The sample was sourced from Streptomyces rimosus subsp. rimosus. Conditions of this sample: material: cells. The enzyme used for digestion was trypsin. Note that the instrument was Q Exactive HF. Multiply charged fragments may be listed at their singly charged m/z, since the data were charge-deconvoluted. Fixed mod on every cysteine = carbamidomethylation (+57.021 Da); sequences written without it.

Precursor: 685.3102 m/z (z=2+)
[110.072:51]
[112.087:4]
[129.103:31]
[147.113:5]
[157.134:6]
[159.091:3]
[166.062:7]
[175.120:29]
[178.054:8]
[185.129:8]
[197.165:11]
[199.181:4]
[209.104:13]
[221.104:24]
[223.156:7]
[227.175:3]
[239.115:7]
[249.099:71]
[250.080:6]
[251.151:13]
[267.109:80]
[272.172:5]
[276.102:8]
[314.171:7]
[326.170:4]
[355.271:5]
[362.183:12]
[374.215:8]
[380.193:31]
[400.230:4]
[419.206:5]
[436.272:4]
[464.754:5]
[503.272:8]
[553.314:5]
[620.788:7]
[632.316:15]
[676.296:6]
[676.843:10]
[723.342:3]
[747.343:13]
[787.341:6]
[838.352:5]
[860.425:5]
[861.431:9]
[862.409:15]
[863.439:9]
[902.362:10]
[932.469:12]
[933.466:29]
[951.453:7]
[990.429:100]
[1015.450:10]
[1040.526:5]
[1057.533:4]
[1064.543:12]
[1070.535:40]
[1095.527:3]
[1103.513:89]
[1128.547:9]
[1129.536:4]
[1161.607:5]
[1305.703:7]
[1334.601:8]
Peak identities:
imm H: 110.072
imm R-NH3: 112.087
imm W: 159.091
y1: 175.120
internal HL-CO: 223.156
a2: 239.115
b2-H2O: 249.099
internal HL: 251.151
b2: 267.109
b3-H2O: 362.183
b3: 380.193
b4-H2O: 419.206
y4: 503.272
y11++: 620.788
y5: 632.316
y6: 747.343
y9: 990.429
y10: 1103.513
Putative IDs:
* EHLGADDEAWAR (firm)
PTMs: none
Theoretical neutral mass: 1368.6058 Da
Mass error: +0.0 ppm
Explained intensity: 57%
Bonds covered: 7 of 11
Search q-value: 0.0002
From protein: 2OG-Fe dioxygenase family protein (SRIMR7_09500, A0ABY3YYJ8)
Neutral mass: 1368.606 Da